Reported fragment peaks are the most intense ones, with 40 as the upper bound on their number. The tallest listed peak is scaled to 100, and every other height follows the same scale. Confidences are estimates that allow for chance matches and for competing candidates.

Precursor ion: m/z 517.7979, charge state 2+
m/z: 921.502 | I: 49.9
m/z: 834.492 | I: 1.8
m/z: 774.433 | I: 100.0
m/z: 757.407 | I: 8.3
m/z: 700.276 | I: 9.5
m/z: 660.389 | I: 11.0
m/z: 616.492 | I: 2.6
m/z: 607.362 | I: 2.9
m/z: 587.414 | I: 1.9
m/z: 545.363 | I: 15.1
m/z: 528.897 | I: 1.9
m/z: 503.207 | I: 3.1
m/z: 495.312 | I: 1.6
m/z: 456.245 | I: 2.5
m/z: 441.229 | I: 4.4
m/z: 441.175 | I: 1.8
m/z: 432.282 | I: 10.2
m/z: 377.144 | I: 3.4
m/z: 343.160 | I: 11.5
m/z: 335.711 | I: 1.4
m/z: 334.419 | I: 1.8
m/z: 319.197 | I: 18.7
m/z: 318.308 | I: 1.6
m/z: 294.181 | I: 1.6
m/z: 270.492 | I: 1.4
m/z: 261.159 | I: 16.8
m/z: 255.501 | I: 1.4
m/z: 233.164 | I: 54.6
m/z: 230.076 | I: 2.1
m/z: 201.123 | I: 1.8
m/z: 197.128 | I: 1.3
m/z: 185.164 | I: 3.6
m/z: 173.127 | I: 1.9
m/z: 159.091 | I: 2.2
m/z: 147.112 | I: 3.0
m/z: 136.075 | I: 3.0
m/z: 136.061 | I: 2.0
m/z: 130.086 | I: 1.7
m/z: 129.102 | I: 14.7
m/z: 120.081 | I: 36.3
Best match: LFNDLLTAK
Estimated probability: 99%
Molecular formula: C48H79N11O14; Monoisotopic mass: 1033.5808 Da; Precursor mass error: +0.4 ppm; Bonds covered: 7 of 8; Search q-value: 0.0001
Peak annotations: immonium F at 120.08 | y1-H2O at 129.10 | y1-NH3 at 130.09 | y1 at 147.11 | y2-NH3 at 201.12 | internal ND at 230.08 | a2 at 233.16 | b2 at 261.16 | y3 at 319.20 | internal NDL at 343.16 | internal FND at 377.14 | y4 at 432.28 | internal NDLL at 456.25 | y5 at 545.36 | y6 at 660.39 | y7-NH3 at 757.41 | y7 at 774.43 | y8 at 921.50

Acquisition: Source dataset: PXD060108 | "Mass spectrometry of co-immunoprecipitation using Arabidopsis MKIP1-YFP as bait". The sample was prepared from Arabidopsis thaliana. Sample conditions: strain: Col-0; extract: anti-YFP co-immunoprecipitate. Proteins were digested with trypsin. The peptides were measured on Q Exactive. Multiply charged fragments may be listed at their singly charged m/z, since the data were charge-deconvoluted.